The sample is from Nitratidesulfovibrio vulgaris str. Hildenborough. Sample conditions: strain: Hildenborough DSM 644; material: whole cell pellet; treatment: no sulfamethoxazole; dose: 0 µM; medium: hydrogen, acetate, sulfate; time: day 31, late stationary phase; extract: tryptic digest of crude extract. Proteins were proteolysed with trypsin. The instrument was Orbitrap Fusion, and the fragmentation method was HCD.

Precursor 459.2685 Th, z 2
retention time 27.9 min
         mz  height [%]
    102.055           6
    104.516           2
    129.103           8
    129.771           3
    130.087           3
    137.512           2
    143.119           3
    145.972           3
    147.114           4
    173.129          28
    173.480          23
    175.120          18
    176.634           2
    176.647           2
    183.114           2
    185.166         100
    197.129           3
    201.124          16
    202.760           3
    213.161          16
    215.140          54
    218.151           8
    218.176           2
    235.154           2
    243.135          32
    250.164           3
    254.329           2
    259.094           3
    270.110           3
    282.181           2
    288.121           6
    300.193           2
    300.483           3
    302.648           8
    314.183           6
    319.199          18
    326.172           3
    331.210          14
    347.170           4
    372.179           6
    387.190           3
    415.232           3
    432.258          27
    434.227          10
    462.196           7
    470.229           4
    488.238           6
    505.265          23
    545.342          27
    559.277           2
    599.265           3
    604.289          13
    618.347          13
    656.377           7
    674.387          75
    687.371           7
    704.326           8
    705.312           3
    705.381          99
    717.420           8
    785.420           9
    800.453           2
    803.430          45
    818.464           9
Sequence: VISLADTAK
Certainty: secure
Next best: none
Chemical formula: C40H72N10O14 | Calculated monoisotopic mass: 916.5229 Da | Mass error: -0.5 ppm | Bonds covered: 8 of 8 | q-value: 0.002 | Source protein: OmpA family protein (DVU_1422, Q72C62) | Residues: 186-194 | Species: Nitratidesulfovibrio vulgaris | Peptide ends: one end was not made by the enzyme | Residues the ladder does not order: none
Ions assigned: [(129.103, "y1-18"), (130.087, "y1-17"), (147.114, "y1"), (185.166, "a2"), (201.124, "y2-17"), (213.161, "b2"), (218.151, "y2"), (270.110, "int. ADT-18"), (282.181, "b3-18"), (288.121, "int. ADT"), (300.193, "b3"), (319.199, "y3"), (387.190, "int. SLAD"), (434.227, "y4"), (488.238, "y5-17"), (505.265, "y5"), (618.347, "y6"), (687.371, "y7-18"), (705.381, "y7"), (800.453, "y8-18"), (818.464, "y8")]